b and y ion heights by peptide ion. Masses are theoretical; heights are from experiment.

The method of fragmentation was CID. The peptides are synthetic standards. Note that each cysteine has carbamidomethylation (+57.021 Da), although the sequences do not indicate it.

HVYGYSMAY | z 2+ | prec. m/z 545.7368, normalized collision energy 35
```text
182.08(295) (y1);
229.11(3) (b4++);
237.13(5) (b2);
253.12(125) (y2);
310.64(2) (b5++);
384.16(29) (y3);
400.20(8) (b3);
419.68(138) (b7++);
455.20(1000) (b8++);
457.22(15) (b4);
471.19(114) (y4);
620.28(138) (b5);
634.25(24) (y5);
691.28(10) (y6);
707.31(43) (b6);
838.36(267) (b7);
854.34(5) (y7);
909.39(810) (b8);
953.41(1) (y8)
```

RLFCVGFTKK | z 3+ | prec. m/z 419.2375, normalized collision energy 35
```text
138.11(6) (y2++);
147.11(53) (y1);
209.13(9) (b3++);
262.17(83) (y4++);
270.19(73) (b2);
275.21(82) (y2);
289.15(253) (b4++);
290.68(218) (y5++);
338.68(60) (b5++);
340.21(104) (y6++);
367.19(57) (b6++);
376.26(206) (y3);
417.26(1) (b3);
440.73(8) (b7++);
491.25(31) (b8++);
523.32(289) (y4);
550.30(17) (y9++);
555.30(33) (b9++);
577.29(667) (b4);
580.35(1000) (y5);
676.36(135) (b5);
679.41(132) (y6);
733.38(93) (b6);
839.44(8) (y7);
880.45(21) (b7);
981.50(33) (b8);
986.51(2) (y8);
1109.59(1) (b9)
```

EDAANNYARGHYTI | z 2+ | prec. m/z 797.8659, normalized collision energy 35
```text
233.15(8) (y2);
245.08(27) (b2);
316.11(30) (b3);
387.15(28) (b4);
396.21(56) (y3);
409.22(21) (y7++);
501.19(38) (b5);
503.22(15) (b9++);
533.27(54) (y4);
590.29(85) (y5);
600.26(556) (b11++);
604.79(109) (y10++);
615.24(793) (b6);
640.31(146) (y11++);
675.83(632) (y12++);
681.79(1000) (b12++);
732.32(934) (b13++);
733.34(315) (y13++);
746.39(208) (y6);
778.30(80) (b7);
817.43(166) (y7);
849.34(33) (b8);
980.49(179) (y8);
1005.44(134) (b9);
1062.46(62) (b10);
1094.54(97) (y9);
1199.52(266) (b11);
1208.58(90) (y10);
1279.62(33) (y11);
1350.65(6) (y12);
1362.58(15) (b12);
1463.63(2) (b13)
```

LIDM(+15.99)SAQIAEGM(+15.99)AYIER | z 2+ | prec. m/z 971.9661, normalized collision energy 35
```text
304.16(56) (y2);
342.20(9) (b3);
417.25(162) (y3);
489.24(30) (b4);
528.24(3) (y9++);
576.27(17) (b5);
580.31(178) (y4);
647.31(67) (b6);
651.35(201) (y5);
684.33(3) (y12++);
775.37(176) (b7);
798.38(72) (y6);
801.37(54) (y14++);
855.40(572) (y7);
858.88(141) (y15++);
888.45(420) (b8);
915.42(21) (y16++);
959.49(150) (b9);
984.45(371) (y8);
1055.48(1000) (y9);
1088.53(244) (b10);
1145.55(34) (b11);
1168.57(337) (y10);
1292.59(72) (b12);
1296.63(222) (y11);
1363.62(86) (b13);
1367.66(98) (y12);
1454.69(64) (y13);
1526.69(131) (b14);
1601.73(7) (y14);
1639.77(94) (b15);
1716.76(16) (y15);
1768.81(51) (b16)
```

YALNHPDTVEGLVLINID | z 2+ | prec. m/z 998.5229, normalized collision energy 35
```text
348.19(1) (b3);
361.17(34) (y3);
462.23(3) (b4);
474.26(33) (y4);
506.25(2) (b9++);
587.34(71) (y5);
599.28(34) (b11++);
599.29(34) (b5);
655.82(67) (b12++);
686.41(30) (y6);
696.35(31) (b6);
705.36(197) (b13++);
761.90(378) (b14++);
767.91(7) (y14++);
799.49(10) (y7);
811.37(27) (b7);
818.44(296) (b15++);
856.51(24) (y8);
875.46(396) (b16++);
881.47(19) (y16++);
912.42(16) (b8);
932.00(1000) (b17++);
985.56(33) (y9);
1011.49(52) (b9);
1084.62(3) (y10);
1140.53(72) (b10);
1185.67(13) (y11);
1197.55(29) (b11);
1300.70(1) (y12);
1310.64(136) (b12);
1397.75(12) (y13);
1409.71(337) (b13);
1522.79(184) (b14);
1534.81(4) (y14);
1635.87(208) (b15);
1648.85(1) (y15);
1749.92(4) (b16);
1761.94(1) (y16)
```

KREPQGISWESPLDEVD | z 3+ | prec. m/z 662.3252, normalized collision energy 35
```text
233.11(16) (y2);
256.15(1) (b4++);
285.20(1) (b2);
320.18(4) (b5++);
362.16(5) (y3);
405.24(33) (b7++);
414.25(3) (b3);
448.75(12) (b8++);
477.18(8) (y4);
511.30(2) (b4);
590.27(7) (y5);
606.31(64) (b10++);
639.36(13) (b5);
649.83(98) (b11++);
687.32(23) (y6);
696.38(2) (b6);
698.35(6) (b12++);
754.90(79) (b13++);
774.35(26) (y7);
809.46(8) (b7);
812.41(90) (b14++);
876.93(1000) (b15++);
896.49(2) (b8);
903.39(6) (y8);
926.47(364) (b16++);
928.94(29) (y16++);
1082.57(2) (b9);
1089.47(5) (y9);
1176.51(7) (y10);
1211.62(1) (b10);
1289.59(1) (y11);
1346.61(1) (y12)
```